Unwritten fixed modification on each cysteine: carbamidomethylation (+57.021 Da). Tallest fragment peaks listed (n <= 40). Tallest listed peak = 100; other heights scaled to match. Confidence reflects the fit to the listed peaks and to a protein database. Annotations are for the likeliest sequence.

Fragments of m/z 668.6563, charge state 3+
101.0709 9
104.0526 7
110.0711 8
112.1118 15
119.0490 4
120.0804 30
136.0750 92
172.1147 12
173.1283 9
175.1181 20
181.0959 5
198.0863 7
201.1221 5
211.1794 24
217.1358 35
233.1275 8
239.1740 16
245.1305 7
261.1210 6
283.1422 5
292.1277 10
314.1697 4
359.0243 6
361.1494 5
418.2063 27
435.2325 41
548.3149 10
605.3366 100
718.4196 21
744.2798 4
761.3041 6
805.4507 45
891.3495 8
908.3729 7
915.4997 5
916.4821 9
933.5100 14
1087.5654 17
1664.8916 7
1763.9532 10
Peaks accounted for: 175.12: y1+ +R | 435.23: y3+ +PY | 548.31: y4+ +L | 605.34: y5+ +G | 718.42: y6+ +L | 805.45: y7+ +S | 933.51: y8+ +Q | 245.13: b2+ +MI | 761.30: b7+ | 908.37: b8+ +F | 418.21: y3-NH3+ | 915.50: y8-H2O+ | 916.48: y8-NH3+ | 744.28: b7-NH3+ | 891.35: b8-NH3+ | 217.14: a2+ | 173.13: internal-SL-CO | 201.12: internal-SL | 233.13: internal-PY-CO | 261.12: internal-PY | 292.13: internal-YQ | 101.07: imm Q | 104.05: imm M | 120.08: imm F | 136.08: imm Y
Possible peptides:
1) MIGNSEEFYQSLGLPYR, confident, 99%
Bond coverage: 10 of 16
Order not shown by the fragments: M1-I2, G3-E7, P15-Y16

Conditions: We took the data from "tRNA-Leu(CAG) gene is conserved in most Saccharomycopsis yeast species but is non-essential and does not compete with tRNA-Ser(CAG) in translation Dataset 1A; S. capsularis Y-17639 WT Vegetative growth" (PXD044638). Source organism: Saccharomycopsis capsularis. Cells scraped from plates, lysed and digested with LysC/trypsin using Preomics iST kit, with or without iST column fractionation; C18 nanoLC (60 or 180 min gradient) on Q Exactive, data-dependent top-12 HCD. Conditions of this sample: strain: NRRL Y-17639; genotype: wild type; material: cells; medium: YPD agar; time: vegetative growth, 3 days. The proteins had been digested by trypsin. Spectra from Q Exactive. Fragments with a clear isotope pattern were recalculated as singly charged ions.